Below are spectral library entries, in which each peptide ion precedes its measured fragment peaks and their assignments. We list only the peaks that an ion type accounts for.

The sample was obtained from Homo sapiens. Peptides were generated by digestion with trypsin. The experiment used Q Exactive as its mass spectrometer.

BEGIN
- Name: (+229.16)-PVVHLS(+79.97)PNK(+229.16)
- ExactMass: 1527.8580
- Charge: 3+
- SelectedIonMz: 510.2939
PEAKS
110.071 | 100 = Imm-H,
223.155 | 2 = HL-CO internal,
230.170 | 57 = intact tag,
237.134 | 2 = VH internal,
251.149 | 8 = HL internal,
331.712 | 9 = b4++,
376.275 | 27 = y1,
398.296 | 23 = a2,
422.766 | 2 = b6-H3PO4++,
426.290 | 60 = b2,
473.291 | 7 = y2-NH3,
490.318 | 20 = y2,
497.364 | 17 = a3,
525.359 | 74 = b3,
570.344 | 3 = y3-NH3,
587.370 | 24 = y3,
634.422 | 7 = a4,
656.391 | 6 = y4-H3PO4,
662.417 | 12 = b4,
769.476 | 6 = y5-H3PO4
END
Reliability: 99%

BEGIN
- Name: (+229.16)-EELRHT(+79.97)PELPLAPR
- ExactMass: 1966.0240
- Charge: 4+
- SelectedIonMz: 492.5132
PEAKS
110.071 | 23 = Imm-H,
112.087 | 7 = Imm-R-NH3,
158.092 | 11 = y1-NH3,
175.119 | 36 = y1,
183.149 | 34 = LP-CO internal,
199.108 | 13 = PE-CO internal,
211.144 | 20 = LP internal,
227.102 | 12 = PE internal,
230.170 | 16 = intact tag,
255.145 | 51 = y2-NH3,
272.171 | 24 = y2,
277.176 | 12 = y5++,
282.181 | 13 = PLA internal,
326.182 | 14 = y3-NH3,
343.209 | 46 = y3,
359.213 | 14 = b1,
379.223 | 25 = b4++,
447.753 | 11 = b5++,
456.293 | 67 = y4,
488.255 | 28 = b2,
489.272 | 90 = b6-H3PO4++,
553.345 | 100 = y5,
601.339 | 8 = b3,
602.319 | 24 = b8-H3PO4++,
666.429 | 9 = y6,
740.413 | 11 = b4-NH3,
757.441 | 12 = b4
END
Reliability: 99%

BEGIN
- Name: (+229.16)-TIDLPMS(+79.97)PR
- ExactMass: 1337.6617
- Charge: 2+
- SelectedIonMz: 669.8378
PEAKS
112.087 | 3 = Imm-R-NH3,
158.092 | 6 = y1-NH3,
175.118 | 23 = y1,
230.169 | 27 = intact tag,
255.144 | 8 = y2-NH3,
272.171 | 40 = y2,
303.222 | 9 = a1,
331.217 | 19 = b1,
341.192 | 4 = y3-H3PO4,
416.306 | 4 = a2,
444.301 | 8 = b2,
559.327 | 100 = b3,
569.285 | 12 = y5-H3PO4,
620.848 | 25 = parent-H3PO4++,
644.415 | 5 = a4,
672.410 | 31 = b4,
682.368 | 47 = y6-H3PO4,
769.463 | 5 = b5,
797.392 | 4 = y7-H3PO4,
910.478 | 5 = y8-H3PO4,
969.523 | 3 = b7-H3PO4
END
Reliability: 99%